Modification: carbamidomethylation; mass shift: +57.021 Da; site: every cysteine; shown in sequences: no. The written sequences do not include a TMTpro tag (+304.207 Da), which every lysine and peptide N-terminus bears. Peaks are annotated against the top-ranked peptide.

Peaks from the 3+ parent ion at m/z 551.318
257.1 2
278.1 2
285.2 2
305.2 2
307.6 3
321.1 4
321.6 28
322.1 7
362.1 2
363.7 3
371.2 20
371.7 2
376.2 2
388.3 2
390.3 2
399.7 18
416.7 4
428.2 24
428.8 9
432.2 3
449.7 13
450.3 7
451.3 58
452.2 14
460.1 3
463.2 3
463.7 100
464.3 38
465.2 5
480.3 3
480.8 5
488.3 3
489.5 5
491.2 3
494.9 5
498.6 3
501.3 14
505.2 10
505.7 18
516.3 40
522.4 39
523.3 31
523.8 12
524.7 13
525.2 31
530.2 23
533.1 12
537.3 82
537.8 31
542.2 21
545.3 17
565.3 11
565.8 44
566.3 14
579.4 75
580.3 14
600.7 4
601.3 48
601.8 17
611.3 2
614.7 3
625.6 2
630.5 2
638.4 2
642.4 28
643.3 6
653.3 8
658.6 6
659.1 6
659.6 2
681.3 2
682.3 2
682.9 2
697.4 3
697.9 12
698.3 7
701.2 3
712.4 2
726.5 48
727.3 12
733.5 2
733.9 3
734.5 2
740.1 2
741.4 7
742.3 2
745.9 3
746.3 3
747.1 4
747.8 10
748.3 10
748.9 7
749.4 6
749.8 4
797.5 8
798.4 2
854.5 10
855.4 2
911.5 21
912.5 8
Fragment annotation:
ion	m/z
b3^2	321.6
b4^2	371.2
b1	376.2
b5^2 or y5^2	399.7
b6^2 or y6^2	428.2
y1	451.3
y1 isotope	452.2
b7^2	463.7
b2	505.2
y8^2	505.7
y2	522.4
b8^2	537.3
prec-H2O^3	545.3
b9^2	565.8
y3	579.4
y3 isotope	580.3
b10^2	601.3
b3	642.4
b3 isotope	643.3
y4	726.5
y4 isotope	727.3
b4	741.4
b4 isotope	742.3
y5	797.5
y6	854.5
y7	911.5
y7 isotope	912.5
Putative peptide: AEHVGGAFGAK
ID confidence: 0.99
Chemical formula: C62[13C]14H120N16[15N]4O20
Calculated mass: 1650.9339 Da
Bonds covered: 10 of 10
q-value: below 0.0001
Protein match: Periplasmic aromatic aldehyde oxidoreductase, molybdenum binding subunit YagR (KY5_0465c, A0A291Q1S9)
Location: 238-248
Taxon: Streptomyces formicae
Order taken from the database: none

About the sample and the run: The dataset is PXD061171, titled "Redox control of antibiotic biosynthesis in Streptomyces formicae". Taxon: Streptomyces formicae. Sample details: material: whole-cell biomass; medium: SFM agar; time: 5 days growth. Enzymatic digestion was performed using trypsin. The fragmentation method was CID, and the measurements were made on Orbitrap Eclipse. Fragment tolerance: 0.5 m/z.